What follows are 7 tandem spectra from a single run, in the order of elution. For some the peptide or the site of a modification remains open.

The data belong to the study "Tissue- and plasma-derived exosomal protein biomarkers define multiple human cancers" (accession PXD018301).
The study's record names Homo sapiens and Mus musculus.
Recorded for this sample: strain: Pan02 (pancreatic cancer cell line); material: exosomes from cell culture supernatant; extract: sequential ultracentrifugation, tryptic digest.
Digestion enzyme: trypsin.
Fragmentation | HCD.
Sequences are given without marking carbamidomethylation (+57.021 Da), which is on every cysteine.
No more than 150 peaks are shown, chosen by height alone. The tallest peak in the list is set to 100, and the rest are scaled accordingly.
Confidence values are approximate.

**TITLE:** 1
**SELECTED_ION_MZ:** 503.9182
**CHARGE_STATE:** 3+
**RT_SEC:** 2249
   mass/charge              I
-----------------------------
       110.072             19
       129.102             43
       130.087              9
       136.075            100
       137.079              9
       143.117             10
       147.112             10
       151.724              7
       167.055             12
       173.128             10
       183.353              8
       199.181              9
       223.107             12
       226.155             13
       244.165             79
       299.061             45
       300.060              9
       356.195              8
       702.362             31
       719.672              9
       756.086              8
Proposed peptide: KKDEGSYSLEEPK
P(correct): 90%
Modifications: none | Explained intensity: 64% | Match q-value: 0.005
Annotation: 147.11 = y1; 244.17 = y2; 702.36 = y6; 129.10 = b2^2+; 130.09 = y1-NH3; 226.16 = y2-H2O; 136.08 = Y immonium; 137.08 = Y immonium isotope

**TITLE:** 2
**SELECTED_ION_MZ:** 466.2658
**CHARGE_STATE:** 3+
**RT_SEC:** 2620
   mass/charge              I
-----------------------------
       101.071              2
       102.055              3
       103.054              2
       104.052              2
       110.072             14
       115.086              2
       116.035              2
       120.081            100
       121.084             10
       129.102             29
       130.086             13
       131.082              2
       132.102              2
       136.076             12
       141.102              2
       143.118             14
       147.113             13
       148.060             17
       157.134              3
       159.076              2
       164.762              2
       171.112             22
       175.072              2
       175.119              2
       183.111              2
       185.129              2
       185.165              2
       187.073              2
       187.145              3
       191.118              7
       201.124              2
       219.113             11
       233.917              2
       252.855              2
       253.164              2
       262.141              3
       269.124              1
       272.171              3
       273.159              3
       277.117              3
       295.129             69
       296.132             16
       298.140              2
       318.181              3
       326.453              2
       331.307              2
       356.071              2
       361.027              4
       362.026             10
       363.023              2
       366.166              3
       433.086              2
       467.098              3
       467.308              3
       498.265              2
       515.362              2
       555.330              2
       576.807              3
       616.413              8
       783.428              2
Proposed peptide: unknown

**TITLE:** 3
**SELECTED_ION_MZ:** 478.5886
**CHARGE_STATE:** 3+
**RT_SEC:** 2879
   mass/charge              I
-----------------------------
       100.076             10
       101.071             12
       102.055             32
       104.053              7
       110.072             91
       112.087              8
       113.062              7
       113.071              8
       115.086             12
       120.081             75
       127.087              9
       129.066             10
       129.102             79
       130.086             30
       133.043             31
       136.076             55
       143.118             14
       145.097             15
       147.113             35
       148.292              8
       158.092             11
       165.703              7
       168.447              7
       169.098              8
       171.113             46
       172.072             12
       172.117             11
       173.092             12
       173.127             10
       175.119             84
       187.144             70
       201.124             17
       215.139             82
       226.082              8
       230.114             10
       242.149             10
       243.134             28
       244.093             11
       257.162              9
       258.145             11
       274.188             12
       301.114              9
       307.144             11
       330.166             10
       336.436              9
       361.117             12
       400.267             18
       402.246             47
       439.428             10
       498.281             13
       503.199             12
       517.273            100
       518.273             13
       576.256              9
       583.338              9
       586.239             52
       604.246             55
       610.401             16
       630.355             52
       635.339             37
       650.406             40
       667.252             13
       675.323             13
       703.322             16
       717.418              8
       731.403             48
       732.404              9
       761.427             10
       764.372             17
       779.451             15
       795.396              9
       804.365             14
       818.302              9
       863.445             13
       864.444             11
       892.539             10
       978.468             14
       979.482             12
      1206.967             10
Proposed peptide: LGATIDVEHSHVR
P(correct): 98%
Modifications: none | Explained intensity: 25% | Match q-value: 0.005
Annotation: 175.12 = y1; 274.19 = y2; 498.28 = y4; 635.34 = y5; 764.37 = y6; 863.45 = y7; 978.47 = y8; 171.11 = b2; 242.15 = b3; 158.09 = y1-NH3; 257.16 = y2-NH3; 143.12 = a2; 230.11 = internal GAT; 330.17 = internal TID; 102.06 = E immonium; 110.07 = H immonium; 112.09 = R-NH3 immonium; 172.12 = b2 isotope; 864.44 = y7 isotope

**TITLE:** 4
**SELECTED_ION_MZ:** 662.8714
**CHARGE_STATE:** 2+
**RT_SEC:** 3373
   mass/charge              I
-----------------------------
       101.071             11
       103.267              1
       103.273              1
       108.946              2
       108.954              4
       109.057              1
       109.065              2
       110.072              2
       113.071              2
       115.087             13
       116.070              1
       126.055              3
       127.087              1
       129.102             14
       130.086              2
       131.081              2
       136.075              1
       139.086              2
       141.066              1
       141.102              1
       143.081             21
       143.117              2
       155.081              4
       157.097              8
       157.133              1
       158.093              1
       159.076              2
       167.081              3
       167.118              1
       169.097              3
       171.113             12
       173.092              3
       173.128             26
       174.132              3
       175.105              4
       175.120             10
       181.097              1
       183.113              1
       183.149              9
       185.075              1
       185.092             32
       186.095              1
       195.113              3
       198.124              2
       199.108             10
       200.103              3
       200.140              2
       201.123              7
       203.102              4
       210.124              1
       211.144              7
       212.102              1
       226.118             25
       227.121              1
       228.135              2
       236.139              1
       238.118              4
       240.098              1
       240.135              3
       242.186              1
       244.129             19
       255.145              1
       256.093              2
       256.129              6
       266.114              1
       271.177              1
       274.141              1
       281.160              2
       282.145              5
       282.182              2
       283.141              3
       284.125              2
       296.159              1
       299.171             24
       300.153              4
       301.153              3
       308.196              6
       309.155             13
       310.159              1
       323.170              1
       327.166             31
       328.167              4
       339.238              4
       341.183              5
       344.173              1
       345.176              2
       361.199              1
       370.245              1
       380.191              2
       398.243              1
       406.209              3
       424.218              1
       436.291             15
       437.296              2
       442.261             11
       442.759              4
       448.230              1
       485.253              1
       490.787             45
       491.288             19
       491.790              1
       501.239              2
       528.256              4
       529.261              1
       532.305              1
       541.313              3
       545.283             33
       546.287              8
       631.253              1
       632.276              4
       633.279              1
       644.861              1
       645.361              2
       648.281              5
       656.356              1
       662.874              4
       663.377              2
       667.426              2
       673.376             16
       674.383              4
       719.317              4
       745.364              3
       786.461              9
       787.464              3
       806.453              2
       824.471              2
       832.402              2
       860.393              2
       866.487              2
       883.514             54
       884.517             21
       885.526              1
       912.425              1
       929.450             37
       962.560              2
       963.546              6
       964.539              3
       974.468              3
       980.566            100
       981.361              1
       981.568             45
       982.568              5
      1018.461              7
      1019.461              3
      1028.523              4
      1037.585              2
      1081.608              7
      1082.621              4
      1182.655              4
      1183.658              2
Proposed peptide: AATTPPIKPSWR
P(correct): 99%
Modifications: none | Explained intensity: 69% | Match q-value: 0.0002
Annotation: 175.12 = y1; 361.20 = y2; 448.23 = y3; 545.28 = y4; 673.38 = y5; 786.46 = y6; 883.51 = y7; 442.26 = y7^2+; 980.57 = y8; 490.79 = y8^2+; 1081.61 = y9; 541.31 = y9^2+; 1182.66 = y10; 143.08 = b2; 244.13 = b3; 345.18 = b4; 158.09 = y1-NH3; 344.17 = y2-NH3; 528.26 = y4-NH3; 656.36 = y5-NH3; 866.49 = y7-NH3; 962.56 = y8-H2O; 963.55 = y8-NH3; 532.31 = y9-H2O^2+; 226.12 = b3-H2O; 327.17 = b4-H2O; 424.22 = b5-H2O; 115.09 = a2; 662.87 = precursor^2+; 155.08 = internal AT-H2O; 157.10 = internal PS-CO; 167.08 = internal PS-H2O; 167.12 = internal PP-CO; 173.09 = internal AT; 181.10 = internal TP-H2O; 183.15 = internal PI-CO; 185.09 = internal PS; 195.11 = internal PP; 199.11 = internal TP; 203.10 = internal TT; 211.14 = internal PI; 242.19 = internal IK; 256.13 = internal ATT-H2O; 274.14 = internal ATT; 282.15 = internal TTP-H2O; 296.16 = internal TPP; 300.15 = internal TTP; 308.20 = internal PPI; 339.24 = internal PIK; 436.29 = internal PPIK; 186.10 = internal PS isotope; 227.12 = b3-H2O isotope; 328.17 = b4-H2O isotope; 437.30 = internal PPIK isotope; 442.76 = y7^2+ isotope; 491.29 = y8^2+ isotope; 491.79 = y8^2+ 2nd isotope; 529.26 = y4-NH3 isotope; 546.29 = y4 isotope; 663.38 = precursor^2+ isotope; 674.38 = y5 isotope; 787.46 = y6 isotope; 884.52 = y7 isotope; 885.53 = y7 2nd isotope; 981.57 = y8 isotope; 982.57 = y8 2nd isotope; 1183.66 = y10 isotope
Looks chimeric with: VAQVPLAPECSR, charge 2, m/z 663.84; its peaks: 171.11 = b2; 299.17 = b3; 398.24 = b4; 719.32 = y6; 832.40 = y7; 929.45 = y8; 1028.52 = y9

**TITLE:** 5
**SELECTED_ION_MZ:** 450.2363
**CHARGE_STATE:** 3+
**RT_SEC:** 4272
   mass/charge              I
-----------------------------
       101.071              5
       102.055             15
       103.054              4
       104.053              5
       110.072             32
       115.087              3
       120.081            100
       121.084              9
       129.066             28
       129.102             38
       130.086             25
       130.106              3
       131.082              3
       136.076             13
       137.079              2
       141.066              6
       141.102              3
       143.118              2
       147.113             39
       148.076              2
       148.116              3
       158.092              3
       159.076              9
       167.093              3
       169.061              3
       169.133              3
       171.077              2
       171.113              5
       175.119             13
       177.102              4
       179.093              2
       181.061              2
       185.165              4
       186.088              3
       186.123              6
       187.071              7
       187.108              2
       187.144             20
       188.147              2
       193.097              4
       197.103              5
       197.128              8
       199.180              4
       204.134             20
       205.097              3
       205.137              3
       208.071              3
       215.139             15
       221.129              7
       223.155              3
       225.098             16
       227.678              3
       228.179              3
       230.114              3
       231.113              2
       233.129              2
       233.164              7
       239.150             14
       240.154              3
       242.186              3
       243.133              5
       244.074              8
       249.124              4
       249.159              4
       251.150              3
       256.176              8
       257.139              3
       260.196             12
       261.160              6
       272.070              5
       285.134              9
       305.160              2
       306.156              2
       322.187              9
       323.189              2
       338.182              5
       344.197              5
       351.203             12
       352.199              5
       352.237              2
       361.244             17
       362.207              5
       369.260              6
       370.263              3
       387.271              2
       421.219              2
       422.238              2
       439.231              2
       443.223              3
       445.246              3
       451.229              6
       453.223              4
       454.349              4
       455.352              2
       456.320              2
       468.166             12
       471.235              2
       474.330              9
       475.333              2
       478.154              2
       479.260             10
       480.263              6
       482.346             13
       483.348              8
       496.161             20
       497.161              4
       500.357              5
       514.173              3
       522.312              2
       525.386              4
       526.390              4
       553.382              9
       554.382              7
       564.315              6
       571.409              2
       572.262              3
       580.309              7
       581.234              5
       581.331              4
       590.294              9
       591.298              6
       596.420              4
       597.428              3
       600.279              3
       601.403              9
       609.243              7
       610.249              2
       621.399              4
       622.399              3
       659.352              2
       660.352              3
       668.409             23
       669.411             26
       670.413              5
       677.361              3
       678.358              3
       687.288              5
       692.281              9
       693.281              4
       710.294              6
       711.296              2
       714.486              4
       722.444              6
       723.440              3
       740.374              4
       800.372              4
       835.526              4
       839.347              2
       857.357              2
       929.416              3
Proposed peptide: ECSHITFLTIK
P(correct): 99%
Modifications: only the fixed ones | Explained intensity: 38% | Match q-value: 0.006
Annotation: 147.11 = y1; 260.20 = y2; 361.24 = y3; 474.33 = y4; 621.40 = y5; 722.44 = y6; 835.53 = y7; 514.17 = b4; 129.10 = y1-H2O; 130.09 = y1-NH3; 242.19 = y2-H2O; 456.32 = y4-H2O; 272.07 = b2-H2O; 496.16 = b4-H2O; 609.24 = b5-H2O; 710.29 = b6-H2O; 857.36 = b7-H2O; 102.06 = a1; 338.18 = internal SHI; 344.20 = internal ITF-H2O; 352.20 = internal HIT; 362.21 = internal ITF; 439.23 = internal SHIT; 110.07 = H immonium; 120.08 = F immonium; 121.08 = F immonium isotope; 130.11 = y1-H2O isotope; 148.12 = y1 isotope; 475.33 = y4 isotope; 497.16 = b4-H2O isotope; 610.25 = b5-H2O isotope; 622.40 = y5 isotope; 711.30 = b6-H2O isotope

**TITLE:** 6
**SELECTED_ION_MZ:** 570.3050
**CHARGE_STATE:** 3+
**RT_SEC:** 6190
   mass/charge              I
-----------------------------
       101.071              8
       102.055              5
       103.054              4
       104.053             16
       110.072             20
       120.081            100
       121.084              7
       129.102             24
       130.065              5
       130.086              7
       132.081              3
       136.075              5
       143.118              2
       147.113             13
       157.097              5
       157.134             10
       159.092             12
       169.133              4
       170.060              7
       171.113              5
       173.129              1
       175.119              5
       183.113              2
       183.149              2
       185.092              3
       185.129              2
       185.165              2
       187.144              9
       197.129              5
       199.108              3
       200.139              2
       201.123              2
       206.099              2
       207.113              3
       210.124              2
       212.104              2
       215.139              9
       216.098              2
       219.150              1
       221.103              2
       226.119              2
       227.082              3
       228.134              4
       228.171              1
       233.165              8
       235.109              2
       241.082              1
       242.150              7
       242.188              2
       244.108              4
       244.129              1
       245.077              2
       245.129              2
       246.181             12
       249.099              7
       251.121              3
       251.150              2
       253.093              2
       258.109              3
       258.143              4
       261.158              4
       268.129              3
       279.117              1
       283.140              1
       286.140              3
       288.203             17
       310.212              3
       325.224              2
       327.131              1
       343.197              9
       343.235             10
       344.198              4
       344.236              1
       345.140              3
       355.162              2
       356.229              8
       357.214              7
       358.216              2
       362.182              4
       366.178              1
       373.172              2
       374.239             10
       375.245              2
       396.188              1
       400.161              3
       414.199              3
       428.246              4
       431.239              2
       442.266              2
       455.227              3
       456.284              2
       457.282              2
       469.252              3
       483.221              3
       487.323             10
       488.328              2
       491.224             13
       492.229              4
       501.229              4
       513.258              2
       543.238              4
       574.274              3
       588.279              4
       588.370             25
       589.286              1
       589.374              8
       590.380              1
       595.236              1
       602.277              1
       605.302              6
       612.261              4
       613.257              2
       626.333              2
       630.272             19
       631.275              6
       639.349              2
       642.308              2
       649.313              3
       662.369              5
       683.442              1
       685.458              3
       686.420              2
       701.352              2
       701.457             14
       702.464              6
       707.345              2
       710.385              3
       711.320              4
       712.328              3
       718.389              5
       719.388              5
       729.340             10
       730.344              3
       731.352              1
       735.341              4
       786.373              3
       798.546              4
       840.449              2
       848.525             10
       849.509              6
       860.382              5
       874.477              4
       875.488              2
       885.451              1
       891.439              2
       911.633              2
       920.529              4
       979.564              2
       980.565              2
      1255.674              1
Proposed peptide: unassigned

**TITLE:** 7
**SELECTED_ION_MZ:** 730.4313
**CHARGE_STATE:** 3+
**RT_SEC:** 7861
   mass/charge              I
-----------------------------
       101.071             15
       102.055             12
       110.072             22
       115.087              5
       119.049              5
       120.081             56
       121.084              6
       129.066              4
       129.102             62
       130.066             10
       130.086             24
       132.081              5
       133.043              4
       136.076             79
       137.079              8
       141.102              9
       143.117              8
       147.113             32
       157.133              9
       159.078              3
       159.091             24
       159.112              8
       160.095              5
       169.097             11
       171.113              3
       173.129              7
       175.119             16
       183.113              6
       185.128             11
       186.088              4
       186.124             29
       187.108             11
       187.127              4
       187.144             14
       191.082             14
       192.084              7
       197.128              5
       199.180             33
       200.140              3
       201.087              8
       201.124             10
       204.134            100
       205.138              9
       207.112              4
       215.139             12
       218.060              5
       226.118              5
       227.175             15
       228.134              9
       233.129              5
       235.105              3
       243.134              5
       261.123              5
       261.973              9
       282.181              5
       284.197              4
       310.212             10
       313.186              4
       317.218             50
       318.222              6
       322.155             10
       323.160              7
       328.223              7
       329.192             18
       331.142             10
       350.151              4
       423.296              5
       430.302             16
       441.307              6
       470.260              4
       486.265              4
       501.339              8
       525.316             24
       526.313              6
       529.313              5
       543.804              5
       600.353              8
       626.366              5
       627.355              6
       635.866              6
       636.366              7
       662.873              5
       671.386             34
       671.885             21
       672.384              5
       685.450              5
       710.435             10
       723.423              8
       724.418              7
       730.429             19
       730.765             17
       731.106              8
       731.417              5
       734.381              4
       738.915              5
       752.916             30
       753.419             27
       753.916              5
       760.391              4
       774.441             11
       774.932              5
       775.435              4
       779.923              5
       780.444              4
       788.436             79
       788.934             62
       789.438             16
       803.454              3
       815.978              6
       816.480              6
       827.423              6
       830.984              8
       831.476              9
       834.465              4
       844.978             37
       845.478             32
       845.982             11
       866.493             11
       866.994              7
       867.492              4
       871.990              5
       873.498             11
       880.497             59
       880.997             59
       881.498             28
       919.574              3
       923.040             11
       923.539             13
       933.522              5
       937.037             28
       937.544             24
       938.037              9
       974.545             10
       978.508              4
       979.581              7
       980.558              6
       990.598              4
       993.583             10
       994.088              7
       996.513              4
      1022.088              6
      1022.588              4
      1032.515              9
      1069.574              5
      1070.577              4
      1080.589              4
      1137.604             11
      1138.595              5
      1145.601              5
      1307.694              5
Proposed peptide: ELRRPYTVAIAAYALALLGK
P(correct): 99%
Modifications: none | Explained intensity: 66% | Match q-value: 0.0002
Annotation: 147.11 = y1; 204.13 = y2; 317.22 = y3; 159.11 = y3^2+; 430.30 = y4; 501.34 = y5; 990.60 = y10; 243.13 = b2; 543.80 = b9^2+; 600.35 = b10^2+; 635.87 = b11^2+; 671.39 = b12^2+; 752.92 = b13^2+; 788.44 = b14^2+; 844.98 = b15^2+; 880.50 = b16^2+; 937.04 = b17^2+; 993.58 = b18^2+; 1022.09 = b19^2+; 129.10 = y1-H2O; 130.09 = y1-NH3; 186.12 = y2-H2O; 187.11 = y2-NH3; 1069.57 = b9-NH3; 627.36 = b11-NH3^2+; 662.87 = b12-NH3^2+; 779.92 = b14-NH3^2+; 871.99 = b16-NH3^2+; 102.06 = a1; 215.14 = a2; 730.43 = precursor^3+; 143.12 = internal VA-CO; 157.13 = internal AI-CO; 171.11 = internal VA; 173.13 = internal TV-CO; 183.11 = internal TV-H2O; 185.13 = internal AI; 199.18 = internal LL-CO; 201.12 = internal TV; 207.11 = internal AY-CO; 227.18 = internal LL; 233.13 = internal PY-CO; 235.11 = internal AY; 261.12 = internal PY; 284.20 = internal VAI; 136.08 = Y immonium; 137.08 = Y immonium isotope; 187.13 = y2-H2O isotope; 205.14 = y2 isotope; 318.22 = y3 isotope; 636.37 = b11^2+ isotope; 671.89 = b12^2+ isotope; 672.38 = b12^2+ 2nd isotope; 730.77 = precursor^3+ isotope; 731.11 = precursor^3+ 2nd isotope; 753.42 = b13^2+ isotope; 753.92 = b13^2+ 2nd isotope; 788.93 = b14^2+ isotope; 789.44 = b14^2+ 2nd isotope; 845.48 = b15^2+ isotope; 845.98 = b15^2+ 2nd isotope; 881.00 = b16^2+ isotope; 881.50 = b16^2+ 2nd isotope; 937.54 = b17^2+ isotope; 994.09 = b18^2+ isotope; 1022.59 = b19^2+ isotope; 1070.58 = b9-NH3 isotope